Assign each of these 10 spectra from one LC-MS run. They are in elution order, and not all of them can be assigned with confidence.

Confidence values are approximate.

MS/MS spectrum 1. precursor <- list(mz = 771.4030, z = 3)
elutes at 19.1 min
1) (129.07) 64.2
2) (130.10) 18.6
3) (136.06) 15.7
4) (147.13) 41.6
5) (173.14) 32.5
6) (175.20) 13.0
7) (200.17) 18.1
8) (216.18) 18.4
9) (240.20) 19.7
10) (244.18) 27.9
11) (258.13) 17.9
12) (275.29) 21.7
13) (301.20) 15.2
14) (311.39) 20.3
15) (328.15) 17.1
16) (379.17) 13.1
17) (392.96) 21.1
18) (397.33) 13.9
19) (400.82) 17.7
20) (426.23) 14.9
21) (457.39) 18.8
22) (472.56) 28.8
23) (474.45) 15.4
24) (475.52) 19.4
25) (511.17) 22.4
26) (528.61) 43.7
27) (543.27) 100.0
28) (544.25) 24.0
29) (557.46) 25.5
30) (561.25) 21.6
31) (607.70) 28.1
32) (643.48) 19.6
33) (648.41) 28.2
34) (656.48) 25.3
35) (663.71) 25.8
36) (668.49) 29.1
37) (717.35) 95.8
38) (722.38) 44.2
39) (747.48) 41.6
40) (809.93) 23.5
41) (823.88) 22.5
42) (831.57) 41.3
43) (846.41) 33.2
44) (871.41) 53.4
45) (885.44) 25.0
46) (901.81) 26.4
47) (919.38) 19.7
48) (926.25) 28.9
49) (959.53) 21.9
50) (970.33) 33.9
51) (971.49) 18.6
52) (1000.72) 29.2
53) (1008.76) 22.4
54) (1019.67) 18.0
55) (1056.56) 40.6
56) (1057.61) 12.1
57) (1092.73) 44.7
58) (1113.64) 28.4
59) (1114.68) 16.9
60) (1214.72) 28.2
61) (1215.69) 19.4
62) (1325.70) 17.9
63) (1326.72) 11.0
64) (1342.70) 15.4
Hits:
#1 KSPMVEQAVQTGPLENQAQ(+0.98)KK (confidence 35%)
#2 KSPMVEQAVQTGPLEN(+0.98)QAQKK (confidence 35%)
#3 KSPMVEQAVQTGPLENQ(+0.98)AQKK (confidence 30%)
Positional isomers that this scan does not fully resolve.
Assignments under the best match: b5 543.27, y6 717.35, y1-18 129.07, b8 871.41, y20(2+) 1092.73, y1 147.13, y9 1056.56, y7 846.41, y18(2+) 1000.72, b13-18(2+) 668.49, y10 1113.64, y11 1214.72, y11(2+) 607.70, y10(2+) 557.46, y16(2+) 885.44, b5 13C 544.25, y8 959.53, y2 275.29, b17(2+) 919.38, y11 13C 1215.69, b2 216.18, b19(2+) 1019.67, y12-17 or a13 1325.70, y2-17 258.13, b7(2+) 400.82, y10 13C 1114.68, y12 1342.70, b4-18 426.23, y9 13C 1057.61

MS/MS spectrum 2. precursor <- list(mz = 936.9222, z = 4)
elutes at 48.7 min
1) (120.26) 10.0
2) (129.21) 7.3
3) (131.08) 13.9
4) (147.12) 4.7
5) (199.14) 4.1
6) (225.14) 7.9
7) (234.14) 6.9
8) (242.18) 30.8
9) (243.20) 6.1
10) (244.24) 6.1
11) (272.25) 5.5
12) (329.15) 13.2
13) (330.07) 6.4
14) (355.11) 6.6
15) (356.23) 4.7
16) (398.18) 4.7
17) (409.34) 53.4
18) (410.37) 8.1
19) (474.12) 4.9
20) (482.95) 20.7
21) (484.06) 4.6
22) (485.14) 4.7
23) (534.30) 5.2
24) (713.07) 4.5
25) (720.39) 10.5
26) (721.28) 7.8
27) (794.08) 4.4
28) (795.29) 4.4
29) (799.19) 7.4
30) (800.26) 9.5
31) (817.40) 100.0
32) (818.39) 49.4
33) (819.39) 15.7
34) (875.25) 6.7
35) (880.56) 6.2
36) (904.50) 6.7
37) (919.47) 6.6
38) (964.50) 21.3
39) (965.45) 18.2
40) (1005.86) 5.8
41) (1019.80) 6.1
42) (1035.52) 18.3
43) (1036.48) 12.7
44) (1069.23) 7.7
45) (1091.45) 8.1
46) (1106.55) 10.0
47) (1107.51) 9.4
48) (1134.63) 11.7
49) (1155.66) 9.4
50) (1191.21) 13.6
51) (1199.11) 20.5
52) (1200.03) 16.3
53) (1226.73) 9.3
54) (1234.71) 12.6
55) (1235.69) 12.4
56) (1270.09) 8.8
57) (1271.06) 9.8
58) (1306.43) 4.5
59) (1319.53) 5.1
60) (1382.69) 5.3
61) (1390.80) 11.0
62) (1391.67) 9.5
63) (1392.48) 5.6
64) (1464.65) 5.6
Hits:
#1 LQSPEQEEEDGEKHMNGVVEENEAAFPGENSVSK via the M+1 peak (confidence 85%)
Mods: none | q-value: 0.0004 | Order not shown by the fragments: L1-Q2, P4-V19, E20-E23, G28-E29, N30-V32
Assignments: y8 817.40, y8(2+) 409.34, y8 13C 818.39, b2 242.18, y9 964.50, y9(2+) 482.95, y10 1035.52, b3 329.15, y10 13C 1036.48, b25(2+) 1390.80, y7 720.39, y11 1106.55, immonium F 120.26, y24-18(2+) 1271.06, b2-17 225.14, b19(2+) 1069.23, y1-18 129.21, y2 234.14, y5 534.30, b23(2+) 1319.53, y1 147.12

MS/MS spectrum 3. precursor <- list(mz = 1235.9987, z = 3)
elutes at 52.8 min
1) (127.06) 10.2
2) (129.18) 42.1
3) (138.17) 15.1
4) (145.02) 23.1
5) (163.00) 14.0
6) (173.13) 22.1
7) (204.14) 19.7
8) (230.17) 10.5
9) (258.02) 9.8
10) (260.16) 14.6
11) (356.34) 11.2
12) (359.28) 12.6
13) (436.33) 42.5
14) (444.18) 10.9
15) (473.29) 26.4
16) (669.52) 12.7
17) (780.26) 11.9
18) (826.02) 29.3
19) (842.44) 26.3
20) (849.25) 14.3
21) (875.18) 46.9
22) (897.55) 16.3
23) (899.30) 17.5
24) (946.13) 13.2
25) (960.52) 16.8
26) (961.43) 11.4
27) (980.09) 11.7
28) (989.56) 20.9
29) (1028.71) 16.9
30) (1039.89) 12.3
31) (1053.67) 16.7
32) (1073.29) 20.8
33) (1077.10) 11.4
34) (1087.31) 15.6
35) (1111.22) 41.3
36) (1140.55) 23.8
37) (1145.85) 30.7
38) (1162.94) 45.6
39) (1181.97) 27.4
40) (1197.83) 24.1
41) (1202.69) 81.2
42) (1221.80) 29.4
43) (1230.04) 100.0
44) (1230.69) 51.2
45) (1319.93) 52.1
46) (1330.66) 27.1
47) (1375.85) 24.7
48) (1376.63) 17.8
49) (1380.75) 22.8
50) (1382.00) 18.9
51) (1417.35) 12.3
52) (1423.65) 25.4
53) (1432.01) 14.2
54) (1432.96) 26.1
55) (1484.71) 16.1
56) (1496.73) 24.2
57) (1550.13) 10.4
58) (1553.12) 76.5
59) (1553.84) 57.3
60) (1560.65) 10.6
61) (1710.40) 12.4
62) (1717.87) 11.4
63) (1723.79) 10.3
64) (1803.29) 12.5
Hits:
#1 TAVSNKPAQGIGKKPATVGNGEDESAELIQQINVLK via the M+1 peak (confidence 85%)
Mods: none | Order not shown by the fragments: T1-A2, S4-K6, P7-Q9, G10-I11, G12-K14, P15-T17, G19-N20, G21-E22, E24-A26, E27-L28, I32-V34, L35-K36
Assignments: p-18(3+) 1230.04, y30(2+) 1553.12, y25(2+) 1319.93, b18(2+) 875.18, y22(2+) 1162.94, y1-18 129.18, b23(2+) 1111.22, y4 or b5 473.29, y7 842.44, b28(2+) 1375.85, b30(2+) 1496.73, y10 1197.83, a2 145.02, b14 1380.75, b2 173.13, y19(2+) 1028.71, b20(2+) 960.52, b22(2+) 1053.67, b9 897.55, y13 1484.71, y2 260.16, y3 or b4 359.28, y33(2+) 1717.87, b31(2+) 1560.65, b34(2+) 1723.79

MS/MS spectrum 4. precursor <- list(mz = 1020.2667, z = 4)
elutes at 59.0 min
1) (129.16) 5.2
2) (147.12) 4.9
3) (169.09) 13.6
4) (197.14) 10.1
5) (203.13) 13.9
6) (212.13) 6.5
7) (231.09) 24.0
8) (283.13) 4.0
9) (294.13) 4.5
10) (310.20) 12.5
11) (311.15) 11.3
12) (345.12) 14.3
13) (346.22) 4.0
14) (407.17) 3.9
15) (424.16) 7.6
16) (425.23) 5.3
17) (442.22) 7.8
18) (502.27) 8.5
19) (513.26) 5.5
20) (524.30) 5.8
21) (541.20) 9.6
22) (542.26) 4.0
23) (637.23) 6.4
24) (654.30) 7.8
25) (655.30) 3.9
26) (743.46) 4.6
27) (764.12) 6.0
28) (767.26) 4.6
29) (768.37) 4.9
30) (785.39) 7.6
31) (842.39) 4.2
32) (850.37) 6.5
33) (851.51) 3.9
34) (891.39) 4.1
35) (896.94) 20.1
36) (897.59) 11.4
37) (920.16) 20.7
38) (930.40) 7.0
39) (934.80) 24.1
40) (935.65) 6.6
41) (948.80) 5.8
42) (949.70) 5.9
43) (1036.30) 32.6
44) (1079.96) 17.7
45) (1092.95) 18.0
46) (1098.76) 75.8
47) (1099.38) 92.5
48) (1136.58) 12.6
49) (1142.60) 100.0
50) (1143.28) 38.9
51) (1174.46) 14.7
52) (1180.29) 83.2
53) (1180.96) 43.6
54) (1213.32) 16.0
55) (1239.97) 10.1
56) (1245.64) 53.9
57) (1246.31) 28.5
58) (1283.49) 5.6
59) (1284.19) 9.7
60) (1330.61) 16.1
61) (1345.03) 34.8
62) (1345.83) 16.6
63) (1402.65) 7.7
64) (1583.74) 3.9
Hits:
#1 TENPVLMGMSSQN(+0.98)GQLRGPLKPSAGPGGGGTQTQQINQLK (confidence 45%)
#2 TENPVLMGMSSQNGQ(+0.98)LRGPLKPSAGPGGGGTQTQQINQLK (confidence 5%)
Positional isomers that this scan does not fully resolve.
Assignments under the best match: y34(3+) 1142.60, y35(3+) 1180.29, y33(3+) 1098.76, y37(3+) 1245.64, y27(2+) 1345.03, b32(3+) or y31(3+) 1036.30, b2 231.09, y19(2+) 920.16, y27(3+) or b27-18(3+) 896.94, y33-18(3+) or y33-17(3+) 1092.95, y32(3+) or y22-18(2+) 1079.96, b3 345.12, a2 203.13, y34-18(3+) or y34-17(3+) 1136.58, b5 541.20, y4 502.27, b4 442.22, b6 654.30, b7 785.39, b4-18 424.16, b6-17 637.23, y15(2+) 764.12, b5-17 524.30, y38(3+) 1283.49, a5 513.26, y1-18 129.16, y1 147.12, b7-17 768.37, b7-18 767.26, y6 743.46, b8 842.39, b5 13C 542.26, y16 1583.74, b6 13C 655.30

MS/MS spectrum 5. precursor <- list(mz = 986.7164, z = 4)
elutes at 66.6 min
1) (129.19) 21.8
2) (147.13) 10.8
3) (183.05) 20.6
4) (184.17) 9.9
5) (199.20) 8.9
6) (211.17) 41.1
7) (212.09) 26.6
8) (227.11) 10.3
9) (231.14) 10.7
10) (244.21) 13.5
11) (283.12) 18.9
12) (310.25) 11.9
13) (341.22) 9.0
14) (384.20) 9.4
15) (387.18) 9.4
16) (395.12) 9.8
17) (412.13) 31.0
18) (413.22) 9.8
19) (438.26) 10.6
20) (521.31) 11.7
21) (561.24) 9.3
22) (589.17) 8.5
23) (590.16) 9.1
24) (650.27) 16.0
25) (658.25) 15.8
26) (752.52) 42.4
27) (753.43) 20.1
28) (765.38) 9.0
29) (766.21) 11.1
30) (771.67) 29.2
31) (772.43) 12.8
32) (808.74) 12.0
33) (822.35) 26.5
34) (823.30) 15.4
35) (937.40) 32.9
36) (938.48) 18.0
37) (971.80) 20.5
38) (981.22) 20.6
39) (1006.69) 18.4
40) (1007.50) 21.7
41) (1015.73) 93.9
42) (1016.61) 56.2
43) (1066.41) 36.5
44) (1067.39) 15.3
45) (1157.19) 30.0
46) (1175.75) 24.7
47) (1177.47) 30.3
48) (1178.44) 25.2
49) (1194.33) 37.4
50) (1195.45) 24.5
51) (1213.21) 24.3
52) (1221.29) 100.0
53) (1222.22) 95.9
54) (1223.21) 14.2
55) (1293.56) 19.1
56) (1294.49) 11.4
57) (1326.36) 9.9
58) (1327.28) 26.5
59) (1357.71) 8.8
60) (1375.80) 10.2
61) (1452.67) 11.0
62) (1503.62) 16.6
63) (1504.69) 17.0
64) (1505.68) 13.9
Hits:
#1 EFGVQIKFPDREETPQGAPNAEPLVQEN(+0.98)GDEGTESK (confidence 85%)
Mods: deamidation on N28 | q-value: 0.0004 | Order not shown by the fragments: E1-Q5, I6-A18, P19-A21, P23-L24, G32-S35
Assignments: b22(2+) 1221.29, b18(2+) 1015.73, y14(2+) 752.52, y11 1194.33, y10 1066.41, y9 937.40, y8(2+) 412.13, y11-17 1177.47, b21(3+) 771.67, y8 822.35, y11-17 13C 1178.44, y11 13C 1195.45, y1-18 129.19, y12 1293.56, b18-18(2+) 1006.69, y9 13C 938.48, b27(2+) 1504.69, y14 1503.62, y6 650.27, y8 13C 823.30, y10 13C 1067.39, y5 521.31, y12 13C 1294.49, y1 147.13, b25(2+) 1375.80, b24(2+) 1326.36, b5 561.24, y7 765.38

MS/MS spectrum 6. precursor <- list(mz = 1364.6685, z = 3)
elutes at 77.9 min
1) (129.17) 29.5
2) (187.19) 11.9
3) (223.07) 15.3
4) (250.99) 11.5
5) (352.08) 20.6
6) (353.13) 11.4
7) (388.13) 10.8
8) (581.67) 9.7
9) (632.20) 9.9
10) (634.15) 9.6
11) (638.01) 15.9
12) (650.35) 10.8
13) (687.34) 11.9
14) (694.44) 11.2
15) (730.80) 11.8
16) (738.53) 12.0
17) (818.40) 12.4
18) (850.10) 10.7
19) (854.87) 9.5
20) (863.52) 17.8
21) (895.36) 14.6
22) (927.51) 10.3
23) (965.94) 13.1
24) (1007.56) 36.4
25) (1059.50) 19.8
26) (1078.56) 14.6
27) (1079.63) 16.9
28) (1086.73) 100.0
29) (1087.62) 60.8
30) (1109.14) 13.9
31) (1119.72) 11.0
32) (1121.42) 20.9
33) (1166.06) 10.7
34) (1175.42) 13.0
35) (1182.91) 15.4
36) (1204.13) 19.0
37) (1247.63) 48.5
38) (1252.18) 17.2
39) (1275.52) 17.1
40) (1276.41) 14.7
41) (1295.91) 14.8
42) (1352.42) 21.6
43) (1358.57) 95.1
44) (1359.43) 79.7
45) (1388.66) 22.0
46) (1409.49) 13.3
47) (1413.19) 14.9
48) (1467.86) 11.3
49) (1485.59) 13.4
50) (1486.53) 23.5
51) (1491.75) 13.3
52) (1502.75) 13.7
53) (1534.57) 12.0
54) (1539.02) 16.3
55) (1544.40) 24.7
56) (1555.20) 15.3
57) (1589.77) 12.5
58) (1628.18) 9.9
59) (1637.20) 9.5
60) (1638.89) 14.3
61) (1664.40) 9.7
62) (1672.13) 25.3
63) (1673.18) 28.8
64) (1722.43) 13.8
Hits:
#1 SYTLNAVSFHFLQ(+0.98)EQKEDVQHSIITDLQNGNEQTR via the M+1 peak (confidence 65%)
#2 SYTLNAVSFHFLQEQ(+0.98)KEDVQHSIITDLQNGNEQTR via the M+1 peak (confidence 10%)
#3 SYTLN(+0.98)AVSFHFLQEQKEDVQHSIITDLQNGNEQTR via the M+1 peak (confidence 5%)
Assignments under the best match: p-18(3+) 1358.57, y32(3+) 1247.63, y28(2+) 1672.13, y25(2+) 1486.53, y12 1388.66, b23(2+) 1352.42, b3 352.08, y9 1059.50, y15(2+) 863.52, b21(2+) 1252.18, y11 1275.52, a2 223.07, y26(2+) 1555.20, b22(2+) 1295.91, y11 13C 1276.41, b14 1638.89, b13-18 1491.75, y7 or b8-18 818.40, y6-17 687.34, b2 250.99, b19(2+) 1119.72, b6 650.35, y16(2+) 927.51, y27(2+) or b28-18(2+) 1628.18, b6-18 632.20, b28(2+) 1637.20

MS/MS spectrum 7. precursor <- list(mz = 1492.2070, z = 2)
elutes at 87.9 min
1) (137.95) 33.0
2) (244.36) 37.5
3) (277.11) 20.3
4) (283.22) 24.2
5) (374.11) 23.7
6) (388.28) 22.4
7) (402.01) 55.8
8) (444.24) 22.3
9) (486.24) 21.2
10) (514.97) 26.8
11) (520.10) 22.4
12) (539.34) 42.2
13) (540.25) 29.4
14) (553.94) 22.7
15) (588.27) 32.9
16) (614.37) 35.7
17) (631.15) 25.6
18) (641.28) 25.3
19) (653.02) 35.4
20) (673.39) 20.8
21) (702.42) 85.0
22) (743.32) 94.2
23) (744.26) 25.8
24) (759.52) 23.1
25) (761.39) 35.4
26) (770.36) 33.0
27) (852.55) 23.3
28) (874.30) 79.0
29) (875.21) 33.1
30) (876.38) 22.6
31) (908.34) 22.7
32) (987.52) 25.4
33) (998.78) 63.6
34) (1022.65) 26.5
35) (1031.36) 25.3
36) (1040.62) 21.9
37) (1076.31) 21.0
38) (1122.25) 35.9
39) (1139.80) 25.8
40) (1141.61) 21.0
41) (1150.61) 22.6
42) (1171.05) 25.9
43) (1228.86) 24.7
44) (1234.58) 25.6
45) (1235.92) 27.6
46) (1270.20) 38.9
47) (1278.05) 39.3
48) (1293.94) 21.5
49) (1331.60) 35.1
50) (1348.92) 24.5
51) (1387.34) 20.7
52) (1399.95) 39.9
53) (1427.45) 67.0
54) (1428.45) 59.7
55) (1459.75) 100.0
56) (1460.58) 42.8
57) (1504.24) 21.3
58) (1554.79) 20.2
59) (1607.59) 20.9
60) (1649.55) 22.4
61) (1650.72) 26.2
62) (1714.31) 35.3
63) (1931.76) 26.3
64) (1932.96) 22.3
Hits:
#1 SGDAAIVEMIPGKPM(+15.99)CVESFSDYPPLGR via the M+1 peak (confidence 90%)
Mods: oxidation on M15 | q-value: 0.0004 | Order not shown by the fragments: S1-A5, P11-G12, K13-S19, F20-D22, P24-R28
Assignments: b8 743.32, y6 702.42, b9 874.30, y18(2+) 998.78, b5 402.01, y5 539.34, b7 614.37, b9 13C 875.21, b6 514.97, b19 1931.76, b8 13C 744.26, y22(2+) 1234.58, b10 987.52, a5 374.11, b19 13C 1932.96, b12 1141.61

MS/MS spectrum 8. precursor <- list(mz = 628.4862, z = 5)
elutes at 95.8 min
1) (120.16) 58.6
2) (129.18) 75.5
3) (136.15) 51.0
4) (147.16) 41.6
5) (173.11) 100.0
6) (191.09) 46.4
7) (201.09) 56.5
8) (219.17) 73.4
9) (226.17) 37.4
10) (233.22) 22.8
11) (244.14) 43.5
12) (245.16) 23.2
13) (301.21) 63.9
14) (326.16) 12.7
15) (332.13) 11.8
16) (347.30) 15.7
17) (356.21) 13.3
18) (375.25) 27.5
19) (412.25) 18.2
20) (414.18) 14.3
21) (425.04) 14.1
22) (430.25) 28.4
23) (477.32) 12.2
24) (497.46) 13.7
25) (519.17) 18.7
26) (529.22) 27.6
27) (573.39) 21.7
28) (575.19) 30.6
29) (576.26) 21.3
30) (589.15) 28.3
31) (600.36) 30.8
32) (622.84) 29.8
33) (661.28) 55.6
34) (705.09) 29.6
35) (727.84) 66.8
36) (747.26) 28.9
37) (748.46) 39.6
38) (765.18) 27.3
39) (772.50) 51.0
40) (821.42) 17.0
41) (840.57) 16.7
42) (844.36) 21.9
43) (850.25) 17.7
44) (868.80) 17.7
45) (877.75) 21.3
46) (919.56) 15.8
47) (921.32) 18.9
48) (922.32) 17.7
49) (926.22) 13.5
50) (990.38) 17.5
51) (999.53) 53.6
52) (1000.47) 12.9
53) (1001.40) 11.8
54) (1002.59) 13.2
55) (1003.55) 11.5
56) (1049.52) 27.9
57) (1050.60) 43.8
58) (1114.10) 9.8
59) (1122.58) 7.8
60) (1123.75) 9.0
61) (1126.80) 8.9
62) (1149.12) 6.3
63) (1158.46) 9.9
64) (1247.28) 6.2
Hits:
#1 TVMENFVAFVDKCCAADDKEACFAVEGPK via the M+1 peak (confidence 70%)
#2 TVMEN(+0.98)FVAFVDKCCAADDKEACFAVEGPK (confidence 25%)
Either deamidation, or the instrument picked a heavier isotope.
Assignments under the best match: a2 173.11, y1-18 129.18, y3 301.21, immonium F 120.16, b2 201.09, y10 1050.60, y2 244.14, y1 147.16, y2-18 226.17, y6 600.36, b5 575.19, y13(2+) 705.09, y4 430.25, y5 529.22, y9 921.32, y4-18 412.25, b7 821.42, b3 332.13, y21(2+) 1123.75

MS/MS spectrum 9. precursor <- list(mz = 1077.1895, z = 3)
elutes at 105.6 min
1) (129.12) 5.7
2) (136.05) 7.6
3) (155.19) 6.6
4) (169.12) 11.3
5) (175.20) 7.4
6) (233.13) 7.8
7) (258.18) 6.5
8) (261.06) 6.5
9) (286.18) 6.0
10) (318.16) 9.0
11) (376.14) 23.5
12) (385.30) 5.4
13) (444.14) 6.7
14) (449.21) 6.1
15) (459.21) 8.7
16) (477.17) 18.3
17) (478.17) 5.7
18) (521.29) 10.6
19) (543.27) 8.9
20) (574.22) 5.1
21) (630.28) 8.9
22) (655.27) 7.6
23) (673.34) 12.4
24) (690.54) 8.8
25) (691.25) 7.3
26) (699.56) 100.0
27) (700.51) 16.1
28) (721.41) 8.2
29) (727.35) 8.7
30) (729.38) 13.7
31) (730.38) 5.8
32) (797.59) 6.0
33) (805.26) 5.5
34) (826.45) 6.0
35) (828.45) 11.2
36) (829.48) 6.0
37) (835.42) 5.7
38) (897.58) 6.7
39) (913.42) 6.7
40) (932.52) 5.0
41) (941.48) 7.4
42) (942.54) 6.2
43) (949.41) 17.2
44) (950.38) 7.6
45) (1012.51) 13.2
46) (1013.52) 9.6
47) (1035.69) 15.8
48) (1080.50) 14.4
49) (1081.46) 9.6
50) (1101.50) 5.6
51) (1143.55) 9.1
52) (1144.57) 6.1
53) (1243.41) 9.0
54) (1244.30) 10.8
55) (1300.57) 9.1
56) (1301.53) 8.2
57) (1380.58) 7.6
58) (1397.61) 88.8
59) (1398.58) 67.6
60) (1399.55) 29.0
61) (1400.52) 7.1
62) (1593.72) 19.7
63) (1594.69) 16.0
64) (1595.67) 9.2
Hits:
#1 WVDTQVVLAM(+15.99)PYDTPVPGYMNNTVNTMR via the M+1 peak (confidence 90%)
Mods: oxidation on M10 | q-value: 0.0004 | Order not shown by the fragments: W1-V2, D3-Q5, P11-T14, P15-V16, T23-V24, N25-M27
Assignments: y12(2+) 699.56, y12 1397.61, y12 13C 1398.58, y14 1593.72, y8 949.41, y14 13C 1594.69, y18(2+) 1035.69, y9 1080.50, b6 729.38, b9 1012.51, b7 828.45, y4 521.29, b9 13C 1013.52, y9 13C 1081.46, y11 1300.57, y10 1243.41, b5 630.28, y6 721.41, y11 13C 1301.53, y8 13C 950.38, immonium Y 136.05, y12-17 1380.58, b8 941.48, y1 175.20, y4(2+) 261.06, a2 258.18, y14(2+) 797.59, b7 13C 829.48, b2 286.18, b6 13C 730.38, y7 835.42, y8-17 932.52

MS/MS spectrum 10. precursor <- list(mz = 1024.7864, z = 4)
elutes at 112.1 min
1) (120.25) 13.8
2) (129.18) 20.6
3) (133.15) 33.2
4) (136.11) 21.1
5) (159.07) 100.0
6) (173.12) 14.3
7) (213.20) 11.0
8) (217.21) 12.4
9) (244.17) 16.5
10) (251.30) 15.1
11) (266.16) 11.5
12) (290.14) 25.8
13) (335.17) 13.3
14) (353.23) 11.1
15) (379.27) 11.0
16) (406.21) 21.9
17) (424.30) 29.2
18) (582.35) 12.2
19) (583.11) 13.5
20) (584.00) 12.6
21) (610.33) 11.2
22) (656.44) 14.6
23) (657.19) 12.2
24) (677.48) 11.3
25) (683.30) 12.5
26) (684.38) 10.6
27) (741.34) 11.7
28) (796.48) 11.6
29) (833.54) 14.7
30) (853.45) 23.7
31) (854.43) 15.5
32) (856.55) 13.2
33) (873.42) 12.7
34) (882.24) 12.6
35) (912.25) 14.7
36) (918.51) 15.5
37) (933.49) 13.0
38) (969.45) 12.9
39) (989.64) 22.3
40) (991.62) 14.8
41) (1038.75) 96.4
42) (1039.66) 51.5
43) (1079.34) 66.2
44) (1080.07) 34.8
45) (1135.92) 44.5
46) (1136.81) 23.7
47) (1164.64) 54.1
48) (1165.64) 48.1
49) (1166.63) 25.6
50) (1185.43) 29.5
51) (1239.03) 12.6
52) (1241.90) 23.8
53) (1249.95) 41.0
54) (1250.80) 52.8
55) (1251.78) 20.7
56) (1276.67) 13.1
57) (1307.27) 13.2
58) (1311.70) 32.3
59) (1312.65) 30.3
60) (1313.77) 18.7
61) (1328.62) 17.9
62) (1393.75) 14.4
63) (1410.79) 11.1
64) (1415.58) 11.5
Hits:
#1 LHQAQVIQWVSFSDSHIVPPASAWVFPTLGIMQYNK via the M+1 peak (confidence 90%)
Mods: none | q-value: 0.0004 | Order not shown by the fragments: L1-H2, A4-V6, I7-Q8, W9-S15, H16-V18, A21-A23, P27-L29, M32-Q33, Y34-K36
Assignments: immonium W 159.07, b18(2+) 1038.75, y10 1164.64, y10 13C 1165.64, b20(2+) 1135.92, b23(2+) 1249.95, y11 1311.70, y11 13C 1312.65, y21(2+) 1185.43, y3 424.30, y7 853.45, y3-18 406.21, immonium Y 136.11, y1-18 129.18, y2-17 244.17, y7 13C 854.43, b8 918.51, b2 251.30, y11(2+) 656.44, y12-17 1393.75, immonium F 120.25, y10(2+) 583.11, y5 683.30, y6 796.48, b6 677.48, y12 1410.79, b3 379.27

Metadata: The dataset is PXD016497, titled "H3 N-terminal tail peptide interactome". The sample originates from Xenopus laevis. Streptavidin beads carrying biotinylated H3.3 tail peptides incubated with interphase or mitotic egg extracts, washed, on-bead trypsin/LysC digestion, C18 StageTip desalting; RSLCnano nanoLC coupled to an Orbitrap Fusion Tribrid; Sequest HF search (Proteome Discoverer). Sample conditions: material: egg extract; extract: biotinylated H3.3 N-terminal tail peptide pull-down, streptavidin beads. Proteins were cut into peptides with trypsin. Precursors were fragmented using HCD. Low-resolution MS/MS; allow 0.5 m/z on fragment masses.